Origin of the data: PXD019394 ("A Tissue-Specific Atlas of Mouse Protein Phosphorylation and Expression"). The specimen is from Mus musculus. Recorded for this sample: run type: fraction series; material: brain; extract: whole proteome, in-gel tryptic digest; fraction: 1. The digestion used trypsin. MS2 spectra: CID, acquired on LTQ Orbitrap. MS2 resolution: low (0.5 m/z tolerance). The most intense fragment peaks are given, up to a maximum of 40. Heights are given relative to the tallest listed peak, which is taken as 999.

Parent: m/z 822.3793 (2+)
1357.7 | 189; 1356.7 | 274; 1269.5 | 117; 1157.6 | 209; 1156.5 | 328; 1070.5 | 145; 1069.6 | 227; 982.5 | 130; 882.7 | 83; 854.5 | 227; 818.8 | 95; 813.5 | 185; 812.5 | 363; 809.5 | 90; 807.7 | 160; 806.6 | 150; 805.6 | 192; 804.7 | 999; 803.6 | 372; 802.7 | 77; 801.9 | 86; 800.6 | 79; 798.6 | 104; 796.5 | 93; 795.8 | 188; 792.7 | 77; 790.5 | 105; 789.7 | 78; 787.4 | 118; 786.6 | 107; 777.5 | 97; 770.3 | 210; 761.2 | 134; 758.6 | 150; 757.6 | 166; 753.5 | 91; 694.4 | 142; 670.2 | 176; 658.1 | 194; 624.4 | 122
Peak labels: 624.4 [y6] | 753.5 [y7 +E] | 854.5 [y8 +T] | 982.5 [y9 +Q] | 1069.6 [y10 +S] | 1156.5 [y11 +S] | 1356.7 [y13 +SL] | 790.5 [b7] | 1070.5 [y10+i] | 1157.6 [y11+i] | 1357.7 [y13+i]
Hits:
1) LC[+71.0371]SLSSQTESSSSEK (75%)
2) another sequence or form (25%)
Neutral mass: 1642.744 Da